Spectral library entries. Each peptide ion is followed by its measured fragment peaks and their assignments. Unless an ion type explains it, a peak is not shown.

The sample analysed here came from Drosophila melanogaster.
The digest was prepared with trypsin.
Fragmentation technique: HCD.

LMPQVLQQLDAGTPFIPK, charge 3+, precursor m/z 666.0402
(1058.593 12) [y10]
(945.508 39) [y9]
(830.481 27) [y8]
(759.445 25) [y7]
(694.391 31) [internal PQVLQQ]
(601.373 35) [y5]
(569.312 26) [b5]
(566.332 29) [internal PQVLQ]
(438.272 38) [internal PQVL]
(358.215 15) [internal PFI]
(357.251 10) [y3]
(357.178 12) [internal QLD]
(346.178 10) [internal TPF]
(325.188 62) [internal PQV]
(245.130 87) [b2]
(244.167 100) [y2]
(226.156 11) [y2-H2O]
(217.137 73) [a2]
(147.114 13) [y1]
(129.103 17) [y1-H2O]
(120.082 29) [F immonium]
(104.054 13) [M immonium]
(101.072 22) [Q immonium]
Chance of being right: 99%

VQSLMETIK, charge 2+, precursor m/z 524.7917
(949.503 8) [y8]
(932.480 20) [y8-NH3]
(821.447 100) [y7]
(803.439 6) [y7-H2O]
(734.415 14) [y6]
(621.329 23) [y5]
(490.289 15) [y4]
(466.251 8) [y8-H2O²⁺]
(361.246 21) [y3]
(260.198 8) [y2]
(228.135 28) [b2]
(211.109 23) [b2-NH3]
(200.140 9) [a2]
(147.114 30) [y1]
(130.087 18) [y1-NH3]
(129.103 30) [y1-H2O]
(104.054 20) [M immonium]
(102.056 7) [E immonium]
Chance of being right: 99%

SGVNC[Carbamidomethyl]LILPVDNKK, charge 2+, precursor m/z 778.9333
(1313.736 7) [y11]
(1199.681 11) [y10]
(1039.655 26) [y9]
(926.572 36) [y8]
(813.487 62) [y7]
(795.474 8) [y7-H2O]
(744.374 7) [b7]
(727.350 8) [b7-NH3]
(716.375 8) [a7]
(700.403 100) [y6]
(683.376 9) [y6-NH3]
(631.287 11) [b6]
(614.265 10) [b6-NH3]
(603.295 7) [a6]
(600.352 7) [y10²⁺]
(554.295 18) [internal PVDNK]
(518.204 9) [b5]
(504.280 12) [y4]
(501.250 7) [internal NC[Carbamidomethyl]LI]
(389.252 13) [y3]
(388.166 15) [internal NC[Carbamidomethyl]L]
(358.174 10) [b4]
(275.082 14) [internal NC[Carbamidomethyl]]
(244.130 11) [b3]
(214.120 20) [internal VN]
(186.124 16) [internal VN-CO]
(147.113 32) [y1]
(130.087 19) [y1-NH3]
(129.103 28) [y1-H2O]
Chance of being right: 99%